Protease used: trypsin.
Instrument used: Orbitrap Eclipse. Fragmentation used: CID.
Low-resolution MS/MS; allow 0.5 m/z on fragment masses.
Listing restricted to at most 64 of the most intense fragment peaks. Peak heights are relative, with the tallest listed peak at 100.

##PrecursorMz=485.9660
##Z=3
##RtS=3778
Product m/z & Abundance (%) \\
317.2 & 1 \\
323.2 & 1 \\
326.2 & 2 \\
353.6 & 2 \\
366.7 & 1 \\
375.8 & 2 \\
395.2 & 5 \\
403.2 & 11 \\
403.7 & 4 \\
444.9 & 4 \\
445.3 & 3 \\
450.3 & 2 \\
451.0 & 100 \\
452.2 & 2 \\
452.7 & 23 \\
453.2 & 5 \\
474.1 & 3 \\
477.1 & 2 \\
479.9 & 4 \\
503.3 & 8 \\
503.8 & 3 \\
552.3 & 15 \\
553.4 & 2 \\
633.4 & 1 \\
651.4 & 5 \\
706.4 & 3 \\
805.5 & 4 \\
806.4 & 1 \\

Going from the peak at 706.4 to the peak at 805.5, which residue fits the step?
Spacing 99.1 -> valine (V), residue mass 99.1.

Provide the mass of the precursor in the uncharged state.
1454.876 Da, obtained as 3 × (m/z − 1.00728).

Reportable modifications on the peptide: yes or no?
Yes. To report: a TMTpro tag on the N-terminus, carbamidomethylation on C1 and a TMTpro tag on K7.

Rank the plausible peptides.
[+304.2071]-C[+57.0215]LQVVTK[+304.2071]
P(correct): 0.99

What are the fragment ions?
326.2 [y3++], 403.2 [b4++], 451.0 [y1], 452.2 [y1 isotope], 452.7 [b5++], 503.3 [b6++], 552.3 [y2], 553.4 [y2 isotope], 651.4 [y3], 706.4 [b3], 805.5 [b4], 806.4 [b4 isotope]

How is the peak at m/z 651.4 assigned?
Ion y3 is the peak at m/z 651.4: the last 3 residues (VTK), charge 1+.

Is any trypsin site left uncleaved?
No site was missed.

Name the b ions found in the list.
b3, b4, b5 and b6.

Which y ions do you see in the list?
y1, y2 and y3.